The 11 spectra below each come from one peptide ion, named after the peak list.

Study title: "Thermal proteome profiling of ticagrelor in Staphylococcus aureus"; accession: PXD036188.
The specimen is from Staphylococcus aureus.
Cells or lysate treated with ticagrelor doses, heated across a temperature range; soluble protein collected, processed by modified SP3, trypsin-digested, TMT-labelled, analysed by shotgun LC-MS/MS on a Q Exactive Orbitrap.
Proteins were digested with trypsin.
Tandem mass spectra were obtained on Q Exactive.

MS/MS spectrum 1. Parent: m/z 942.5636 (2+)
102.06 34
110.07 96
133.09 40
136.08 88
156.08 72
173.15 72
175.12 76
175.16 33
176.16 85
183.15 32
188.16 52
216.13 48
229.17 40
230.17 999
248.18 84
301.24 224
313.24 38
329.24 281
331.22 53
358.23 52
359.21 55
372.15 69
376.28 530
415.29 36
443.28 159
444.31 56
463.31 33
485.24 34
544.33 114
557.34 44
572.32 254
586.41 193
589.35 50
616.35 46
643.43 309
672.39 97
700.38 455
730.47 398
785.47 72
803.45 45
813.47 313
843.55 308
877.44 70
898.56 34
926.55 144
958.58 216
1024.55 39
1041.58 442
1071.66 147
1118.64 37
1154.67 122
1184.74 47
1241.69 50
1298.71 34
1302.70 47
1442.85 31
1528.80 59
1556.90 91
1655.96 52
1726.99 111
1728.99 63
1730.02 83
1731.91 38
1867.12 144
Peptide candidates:
  [+229.1629]-VNEQIIDISGPLK[+229.1629] (prob. 99%)
Theoretical neutral mass: 1883.1134 Da | Precursor neutral mass: 1883.113 Da
Identified fragments: {"y1": 376.28, "y3": 586.41, "y4": 643.43, "y5": 730.47, "y6": 843.55, "y7": 958.58, "y8": 1071.66, "y9": 1184.74, "b1": 329.24, "b2": 443.28, "b3": 572.32, "b4": 700.38, "b5": 813.47, "b6": 926.55, "b7": 1041.58, "b8": 1154.67, "b9": 1241.69, "b10": 1298.71, "b7-NH3": 1024.55, "a1": 301.24, "a2": 415.29, "a3": 544.33, "a4": 672.39, "a5": 785.47, "a6": 898.56, "internal NEQ": 372.15, "internal NEQI": 485.24, "E immonium": 102.06, "whole tag": 230.17}

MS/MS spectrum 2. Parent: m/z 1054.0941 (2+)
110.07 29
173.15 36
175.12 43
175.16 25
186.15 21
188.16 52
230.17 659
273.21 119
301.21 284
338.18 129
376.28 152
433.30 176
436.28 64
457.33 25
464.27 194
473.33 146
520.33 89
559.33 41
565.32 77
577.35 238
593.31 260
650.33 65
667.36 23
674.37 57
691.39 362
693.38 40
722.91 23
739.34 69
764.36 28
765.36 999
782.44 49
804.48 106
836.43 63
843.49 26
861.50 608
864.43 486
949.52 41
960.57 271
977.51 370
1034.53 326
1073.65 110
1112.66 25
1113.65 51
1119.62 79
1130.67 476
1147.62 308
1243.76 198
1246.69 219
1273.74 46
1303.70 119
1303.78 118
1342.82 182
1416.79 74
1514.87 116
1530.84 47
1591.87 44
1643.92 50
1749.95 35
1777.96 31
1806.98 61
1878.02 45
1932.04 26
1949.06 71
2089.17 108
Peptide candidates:
  [+229.1629]-AYEGDVIGLVGINGSGK[+229.1629] (prob. 99%)
Theoretical neutral mass: 2106.1727 Da | Precursor neutral mass: 2106.174 Da
Identified fragments: {"y1": 376.28, "y2": 433.30, "y3": 520.33, "y4": 577.35, "y5": 691.39, "y6": 804.48, "y7": 861.50, "y8": 960.57, "y9": 1073.65, "y10": 1130.67, "y11": 1243.76, "y12": 1342.82, "y14": 1514.87, "y15": 1643.92, "y16": 1806.98, "b1": 301.21, "b2": 464.27, "b3": 593.31, "b4": 650.33, "b5": 765.36, "b6": 864.43, "b7": 977.51, "b8": 1034.53, "b9": 1147.62, "b10": 1246.69, "b11": 1303.70, "b12": 1416.79, "b13": 1530.84, "y5-NH3": 674.37, "y7-H2O": 843.49, "y10-H2O": 1112.66, "y10-NH3": 1113.65, "a1": 273.21, "a2": 436.28, "a3": 565.32, "a6": 836.43, "a7": 949.52, "a9": 1119.62, "whole tag": 230.17}

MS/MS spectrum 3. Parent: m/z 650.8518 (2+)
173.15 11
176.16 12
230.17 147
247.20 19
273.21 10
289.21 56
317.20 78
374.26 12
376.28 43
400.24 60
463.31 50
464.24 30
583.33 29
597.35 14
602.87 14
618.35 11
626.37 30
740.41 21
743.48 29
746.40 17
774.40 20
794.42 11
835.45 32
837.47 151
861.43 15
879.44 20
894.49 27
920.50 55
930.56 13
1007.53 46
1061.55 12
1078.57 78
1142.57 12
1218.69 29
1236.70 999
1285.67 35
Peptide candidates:
  [+229.1629]-SM[+15.9949]PNYSK[+229.1629] (prob. 99%)
Theoretical neutral mass: 1299.6899 Da | Precursor neutral mass: 1299.689 Da
Identified fragments: {"y1": 376.28, "y2": 463.31, "y3": 626.37, "y4": 740.41, "y5": 837.47, "b1": 317.20, "b2": 464.24, "y6-CH4SO": 920.50, "b2-CH4SO": 400.24, "b5-CH4SO": 774.40, "b6-CH4SO": 861.43, "a1": 289.21, "whole tag": 230.17}

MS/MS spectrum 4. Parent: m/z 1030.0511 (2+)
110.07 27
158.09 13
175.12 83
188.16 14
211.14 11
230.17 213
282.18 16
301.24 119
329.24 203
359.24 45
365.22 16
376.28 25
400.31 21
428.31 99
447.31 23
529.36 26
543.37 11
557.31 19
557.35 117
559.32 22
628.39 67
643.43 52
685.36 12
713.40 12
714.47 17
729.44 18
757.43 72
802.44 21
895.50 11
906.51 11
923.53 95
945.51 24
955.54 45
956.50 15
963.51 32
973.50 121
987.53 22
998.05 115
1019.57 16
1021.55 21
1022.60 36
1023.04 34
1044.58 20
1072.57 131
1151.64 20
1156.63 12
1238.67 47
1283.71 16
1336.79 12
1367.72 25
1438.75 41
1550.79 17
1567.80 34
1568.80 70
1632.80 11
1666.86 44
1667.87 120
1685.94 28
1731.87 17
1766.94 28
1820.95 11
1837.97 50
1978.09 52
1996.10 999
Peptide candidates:
  [+229.1629]-VVEAESEVPLAM[+15.9949]AEALR (prob. 99%)
Theoretical neutral mass: 2058.0870 Da | Source protein: Flotillin-like protein FloA (floA, Q99TS3) | Protein's organism: Staphylococcus aureus | Precursor neutral mass: 2058.088 Da
Identified fragments: {"y1": 175.12, "y3": 359.24, "y5": 559.32, "y9": 987.53, "b1": 329.24, "b2": 428.31, "b3": 557.35, "b4": 628.39, "b5": 757.43, "b7": 973.50, "b8": 1072.57, "y1-NH3": 158.09, "y7-CH4SO": 713.40, "y9-CH4SO": 923.53, "y10-CH4SO": 1022.60, "y11-CH4SO": 1151.64, "y12-CH4SO": 1238.67, "y13-CH4SO": 1367.72, "y14-CH4SO": 1438.75, "y15-CH4SO": 1567.80, "y16-CH4SO": 1666.86, "a1": 301.24, "a2": 400.31, "a3": 529.36, "a5": 729.44, "a7": 945.51, "a8": 1044.58, "precursor-CH4SO++": 998.05, "internal PLA": 282.18, "whole tag": 230.17}

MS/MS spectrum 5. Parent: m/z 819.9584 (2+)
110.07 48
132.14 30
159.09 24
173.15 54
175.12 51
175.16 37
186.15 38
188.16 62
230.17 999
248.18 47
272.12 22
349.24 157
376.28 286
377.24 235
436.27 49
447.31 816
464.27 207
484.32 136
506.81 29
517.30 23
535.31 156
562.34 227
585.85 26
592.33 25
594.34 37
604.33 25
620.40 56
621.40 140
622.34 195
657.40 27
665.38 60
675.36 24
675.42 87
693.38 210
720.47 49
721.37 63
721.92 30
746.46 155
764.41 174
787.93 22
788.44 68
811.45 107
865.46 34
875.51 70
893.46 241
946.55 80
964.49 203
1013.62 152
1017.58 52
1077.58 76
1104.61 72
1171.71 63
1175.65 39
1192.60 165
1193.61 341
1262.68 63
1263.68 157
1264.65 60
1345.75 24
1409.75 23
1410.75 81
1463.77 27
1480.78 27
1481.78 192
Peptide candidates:
  [+229.1629]-FSASAAEAIDAK[+229.1629] (prob. 99%)
Theoretical neutral mass: 1637.9030 Da | Source protein: Large ribosomal subunit protein uL15 (rplO, P0A0F5) | Protein's organism: Staphylococcus aureus | Precursor neutral mass: 1637.902 Da
Identified fragments: {"y1": 376.28, "y2": 447.31, "y3": 562.34, "y4": 675.42, "y5": 746.46, "y6": 875.51, "y7": 946.55, "y8": 1017.58, "y9": 1104.61, "y10": 1175.65, "y11": 1262.68, "b1": 377.24, "b2": 464.27, "b3": 535.31, "b4": 622.34, "b5": 693.38, "b6": 764.41, "b7": 893.46, "b8": 964.49, "b9": 1077.58, "b10": 1192.60, "b3-H2O": 517.30, "b4-H2O": 604.33, "b5-H2O": 675.36, "a1": 349.24, "a2": 436.27, "a4": 594.34, "a5": 665.38, "a7": 865.46, "internal AAE": 272.12, "whole tag": 230.17}

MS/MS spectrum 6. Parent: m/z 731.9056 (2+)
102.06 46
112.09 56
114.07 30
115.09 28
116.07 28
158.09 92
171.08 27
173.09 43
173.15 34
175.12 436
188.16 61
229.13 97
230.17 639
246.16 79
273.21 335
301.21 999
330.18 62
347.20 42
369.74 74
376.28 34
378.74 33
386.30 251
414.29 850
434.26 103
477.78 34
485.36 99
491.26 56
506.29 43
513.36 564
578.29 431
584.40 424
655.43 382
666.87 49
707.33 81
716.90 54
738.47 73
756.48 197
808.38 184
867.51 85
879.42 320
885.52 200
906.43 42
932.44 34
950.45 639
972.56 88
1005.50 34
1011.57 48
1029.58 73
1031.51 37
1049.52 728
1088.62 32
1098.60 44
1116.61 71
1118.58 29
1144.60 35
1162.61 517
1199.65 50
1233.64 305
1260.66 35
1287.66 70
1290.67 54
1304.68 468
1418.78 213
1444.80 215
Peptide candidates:
  [+229.1629]-AIVAATESGSTAR (prob. 99%)
Theoretical neutral mass: 1461.7990 Da | Source protein: Pyruvate kinase (pyk, Q99TG5) | Protein's organism: Staphylococcus aureus | Precursor neutral mass: 1461.797 Da
Identified fragments: {"y1": 175.12, "y2": 246.16, "y3": 347.20, "y5": 491.26, "y6": 578.29, "y7": 707.33, "y8": 808.38, "y9": 879.42, "y10": 950.45, "y11": 1049.52, "y12": 1162.61, "b1": 301.21, "b2": 414.29, "b3": 513.36, "b4": 584.40, "b5": 655.43, "b6": 756.48, "b7": 885.52, "b8": 972.56, "b9": 1029.58, "b10": 1116.61, "y1-NH3": 158.09, "y2-NH3": 229.13, "y3-NH3": 330.18, "y10-H2O": 932.44, "y11-H2O": 1031.51, "y12-H2O": 1144.60, "b6-H2O": 738.47, "b7-H2O": 867.51, "b9-H2O": 1011.57, "b10-H2O": 1098.60, "b11-H2O": 1199.65, "a1": 273.21, "a2": 386.30, "a3": 485.36, "a10": 1088.62, "internal AT": 173.09, "E immonium": 102.06, "R-NH3 immonium": 112.09, "whole tag": 230.17}

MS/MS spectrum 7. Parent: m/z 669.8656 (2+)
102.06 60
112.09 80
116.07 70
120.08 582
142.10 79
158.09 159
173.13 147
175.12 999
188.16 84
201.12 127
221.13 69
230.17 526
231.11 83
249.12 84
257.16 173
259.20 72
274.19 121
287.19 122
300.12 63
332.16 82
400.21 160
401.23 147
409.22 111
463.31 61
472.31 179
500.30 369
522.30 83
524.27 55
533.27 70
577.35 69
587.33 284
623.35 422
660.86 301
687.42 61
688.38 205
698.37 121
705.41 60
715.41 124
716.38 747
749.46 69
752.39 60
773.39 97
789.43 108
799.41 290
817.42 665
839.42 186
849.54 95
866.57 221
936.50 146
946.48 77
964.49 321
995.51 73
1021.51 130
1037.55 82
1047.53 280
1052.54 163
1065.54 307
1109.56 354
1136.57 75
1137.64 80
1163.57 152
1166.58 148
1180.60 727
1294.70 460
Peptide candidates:
  [+229.1629]-GGGVSETFTVR (prob. 99%)
Theoretical neutral mass: 1337.7142 Da | Source protein: Large ribosomal subunit protein bL19 (rplS, P66082) | Protein's organism: Staphylococcus aureus | Precursor neutral mass: 1337.717 Da
Identified fragments: {"y1": 175.12, "y2": 274.19, "y4": 522.30, "y5": 623.35, "y6": 752.39, "y7": 839.42, "y9": 995.51, "y10": 1052.54, "b1": 287.19, "b3": 401.23, "b4": 500.30, "b5": 587.33, "b6": 716.38, "b7": 817.42, "b8": 964.49, "b9": 1065.54, "y1-NH3": 158.09, "y2-NH3": 257.16, "b6-H2O": 698.37, "b7-H2O": 799.41, "b8-H2O": 946.48, "b9-H2O": 1047.53, "a1": 259.20, "a4": 472.31, "a6": 688.38, "a7": 789.43, "a8": 936.50, "a9": 1037.55, "precursor-H2O++": 660.86, "internal TV-CO": 173.13, "internal TV": 201.12, "internal TF-CO": 221.13, "internal TF-H2O": 231.11, "internal TF": 249.12, "E immonium": 102.06, "R-NH3 immonium": 112.09, "F immonium": 120.08, "whole tag": 230.17}

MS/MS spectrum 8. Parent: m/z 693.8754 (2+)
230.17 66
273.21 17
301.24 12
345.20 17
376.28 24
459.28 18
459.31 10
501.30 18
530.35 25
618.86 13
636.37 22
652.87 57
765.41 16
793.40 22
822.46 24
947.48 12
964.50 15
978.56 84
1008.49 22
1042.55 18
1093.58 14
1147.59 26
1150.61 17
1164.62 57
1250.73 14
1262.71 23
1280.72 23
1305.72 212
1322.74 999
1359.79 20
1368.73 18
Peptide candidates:
  [+229.1629]-DRYEAM[+15.9949]K[+229.1629] (prob. 90%)
Theoretical neutral mass: 1385.7379 Da | Source protein: Probable malate:quinone oxidoreductase 2 (mqo2, P65424) | Protein's organism: Staphylococcus aureus | Precursor neutral mass: 1385.736 Da
Identified fragments: {"y1": 376.28, "y6": 1042.55, "b1": 345.20, "b2": 501.30, "b4": 793.40, "y2-CH4SO": 459.31, "y3-CH4SO": 530.35, "y5-CH4SO": 822.46, "y6-CH4SO": 978.56, "b6-CH4SO": 947.48, "a3": 636.37, "a4": 765.41, "whole tag": 230.17}

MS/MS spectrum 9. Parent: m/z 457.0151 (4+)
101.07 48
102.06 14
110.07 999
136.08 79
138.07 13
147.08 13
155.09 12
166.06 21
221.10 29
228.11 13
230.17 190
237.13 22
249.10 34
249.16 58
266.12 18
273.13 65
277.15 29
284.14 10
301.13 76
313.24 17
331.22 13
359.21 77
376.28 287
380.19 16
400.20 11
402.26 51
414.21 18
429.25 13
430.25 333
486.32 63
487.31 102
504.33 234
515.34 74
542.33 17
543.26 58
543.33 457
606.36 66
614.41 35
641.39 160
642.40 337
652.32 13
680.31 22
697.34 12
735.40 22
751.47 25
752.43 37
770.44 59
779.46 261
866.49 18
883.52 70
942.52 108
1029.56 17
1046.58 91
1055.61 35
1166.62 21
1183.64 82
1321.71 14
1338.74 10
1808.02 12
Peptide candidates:
  [+229.1629]-EALVHYLEHQK[+229.1629] (prob. 99%)
Theoretical neutral mass: 1824.0300 Da | Precursor neutral mass: 1824.031 Da
Identified fragments: {"y1": 376.28, "y2": 504.33, "y3": 641.39, "y4": 770.44, "y5": 883.52, "y6": 1046.58, "y7": 1183.64, "b1": 359.21, "b2": 430.25, "b3": 543.33, "b4": 642.40, "b5": 779.46, "b6": 942.52, "b7": 1055.61, "b9": 1321.71, "y2-H2O": 486.32, "y2-NH3": 487.31, "y4-H2O": 752.43, "y5-NH3": 866.49, "y6-NH3": 1029.56, "y7-NH3": 1166.62, "a1": 331.22, "a2": 402.26, "a3": 515.34, "a4": 614.41, "a5": 751.47, "internal VH": 237.13, "internal YL-CO": 249.16, "internal HQ": 266.12, "internal HY-CO": 273.13, "internal YL": 277.15, "internal HY": 301.13, "internal LEH": 380.19, "internal VHY": 400.20, "internal HYL": 414.21, "internal HYLE": 543.26, "Q immonium": 101.07, "E immonium": 102.06, "H immonium": 110.07, "Y immonium": 136.08, "whole tag": 230.17}

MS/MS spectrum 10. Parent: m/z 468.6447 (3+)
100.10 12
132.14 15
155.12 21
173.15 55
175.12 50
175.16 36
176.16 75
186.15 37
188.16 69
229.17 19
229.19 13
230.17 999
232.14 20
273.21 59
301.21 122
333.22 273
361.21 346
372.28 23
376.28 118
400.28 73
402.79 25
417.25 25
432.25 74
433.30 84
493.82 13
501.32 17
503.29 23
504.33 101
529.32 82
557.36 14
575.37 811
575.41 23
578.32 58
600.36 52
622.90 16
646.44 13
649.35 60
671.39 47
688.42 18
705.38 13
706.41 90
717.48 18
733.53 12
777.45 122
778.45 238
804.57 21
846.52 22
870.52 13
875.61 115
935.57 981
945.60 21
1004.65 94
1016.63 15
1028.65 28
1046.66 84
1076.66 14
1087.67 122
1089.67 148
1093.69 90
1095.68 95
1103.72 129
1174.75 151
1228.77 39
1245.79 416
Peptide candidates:
  [+229.1629]-AVEAAK[+229.1629]K[+229.1629] (prob. 90%)
Theoretical neutral mass: 1402.9116 Da | Precursor neutral mass: 1402.912 Da
Identified fragments: {"y1": 376.28, "y2": 733.53, "y3": 804.57, "y3++": 402.79, "y4": 875.61, "y5": 1004.65, "y6": 1103.72, "b1": 301.21, "b2": 400.28, "b3": 529.32, "b4": 600.36, "b5": 671.39, "b6": 1028.65, "y5-H2O++": 493.82, "a1": 273.21, "a2": 372.28, "a3": 501.32, "whole tag": 230.17}

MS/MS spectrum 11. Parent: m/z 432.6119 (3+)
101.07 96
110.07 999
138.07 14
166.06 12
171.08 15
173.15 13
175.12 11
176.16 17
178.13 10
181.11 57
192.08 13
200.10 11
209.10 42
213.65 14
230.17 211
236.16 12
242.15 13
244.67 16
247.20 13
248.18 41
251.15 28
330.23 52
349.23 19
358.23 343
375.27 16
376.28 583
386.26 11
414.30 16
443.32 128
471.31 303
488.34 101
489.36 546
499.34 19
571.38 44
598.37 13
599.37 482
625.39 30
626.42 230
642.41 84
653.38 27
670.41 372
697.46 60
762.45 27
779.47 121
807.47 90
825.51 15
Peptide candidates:
  [+229.1629]-QIQAHIK[+229.1629] (prob. 99%)
Theoretical neutral mass: 1294.8127 Da | Precursor neutral mass: 1294.814 Da
Identified fragments: {"y1": 376.28, "y2": 489.36, "y3": 626.42, "y4": 697.46, "y4++": 349.23, "y5": 825.51, "b1": 358.23, "b2": 471.31, "b3": 599.37, "b4": 670.41, "b5": 807.47, "b4-NH3": 653.38, "a1": 330.23, "a2": 443.32, "a3": 571.38, "a4": 642.41, "a5": 779.47, "internal AH-CO": 181.11, "internal QA": 200.10, "internal AH": 209.10, "internal IQ": 242.15, "internal HI": 251.15, "Q immonium": 101.07, "H immonium": 110.07, "whole tag": 230.17}